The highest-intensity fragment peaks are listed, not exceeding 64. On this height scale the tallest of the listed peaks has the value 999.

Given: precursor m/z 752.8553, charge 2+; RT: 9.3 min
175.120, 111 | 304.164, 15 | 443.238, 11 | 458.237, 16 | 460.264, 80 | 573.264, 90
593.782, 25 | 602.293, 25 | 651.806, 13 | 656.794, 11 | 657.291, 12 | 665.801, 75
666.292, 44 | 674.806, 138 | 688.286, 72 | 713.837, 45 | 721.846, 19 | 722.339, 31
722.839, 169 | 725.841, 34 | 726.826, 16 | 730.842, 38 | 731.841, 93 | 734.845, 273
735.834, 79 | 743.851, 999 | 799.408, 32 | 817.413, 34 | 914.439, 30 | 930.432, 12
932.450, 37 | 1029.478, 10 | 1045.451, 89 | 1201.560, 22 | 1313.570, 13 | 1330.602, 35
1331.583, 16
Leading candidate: TAERDN[Deamidated]EIDRER 0.99
Modifications: deamidation on N6; Theoretical neutral mass: 1503.6914 Da; Precursor mass error: +3.1 ppm; Matched intensity: 65%; Bonds covered: 8 of 11; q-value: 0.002; From protein: ATP synthase epsilon chain (atpC, A0A1M6HP96); Residues: 83-94; Observed mass: 1503.696 Da
Labelled peaks: 175.120 is y1, 304.164 is y2, 460.264 is y3, 817.413 is y6, 932.450 is y7, 602.293 is y9++, 458.237 is b4, 573.264 is b5, 688.286 is b6, 930.432 is b8, 1045.451 is b9, 1201.560 is b10, 1330.602 is b11, 665.801 is b11++, 443.238 is y3-NH3, 799.408 is y6-H2O, 914.439 is y7-H2O, 1029.478 is y8-H2O, 593.782 is y9-NH3++, 1313.570 is b11-NH3, 656.794 is b11-H2O++, 657.291 is b11-NH3++, 743.851 is precursor-H2O++

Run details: The sample material stems from Desulfofundulus sp. TPOSR. The sample: strain: TPOSR (DSM 110707); genome: GCF_011393055.1; material: cells; treatment: lactate (20 mM) as electron donor; time: mid-exponential phase. The digestion used trypsin. Instrument and fragmentation method: Orbitrap Exploris 480, HCD.